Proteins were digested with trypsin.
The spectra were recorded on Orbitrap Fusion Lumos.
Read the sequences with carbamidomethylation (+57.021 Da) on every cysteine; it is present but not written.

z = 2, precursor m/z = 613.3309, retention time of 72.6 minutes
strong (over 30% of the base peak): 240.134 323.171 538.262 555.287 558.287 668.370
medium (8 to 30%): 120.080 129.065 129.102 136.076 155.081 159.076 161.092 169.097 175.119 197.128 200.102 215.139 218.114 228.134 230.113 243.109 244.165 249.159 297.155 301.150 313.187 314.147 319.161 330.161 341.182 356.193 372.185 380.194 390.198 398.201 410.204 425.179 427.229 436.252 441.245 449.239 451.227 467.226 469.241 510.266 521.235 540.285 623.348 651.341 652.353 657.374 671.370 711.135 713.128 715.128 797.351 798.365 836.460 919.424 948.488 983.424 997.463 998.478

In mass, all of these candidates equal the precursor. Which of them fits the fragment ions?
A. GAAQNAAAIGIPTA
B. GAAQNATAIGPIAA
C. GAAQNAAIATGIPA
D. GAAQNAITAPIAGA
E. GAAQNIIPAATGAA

GAAQNIIPAATGAA, choice E.

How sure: 0.99
Peaks accounted for: 129.065 is b2; 161.092 is y2; 200.102 is b3; 218.114 is y3; 230.113 is int. ATG; 240.134 is int. PAA; 301.150 is y4-18; 314.147 is int. AQN; 319.161 is y4; 341.182 is int. PAAT; 356.193 is int. QNI; 372.185 is y5-18; 390.198 is y5; 398.201 is int. PAATG; 425.179 is b5-17; 427.229 is int. AQNI; 469.241 is int. PAATGA; 538.262 is b6-17; 555.287 is b6; 558.287 is y7; 651.341 is b7-17; 668.370 is b7; 671.370 is y8; 836.460 is b9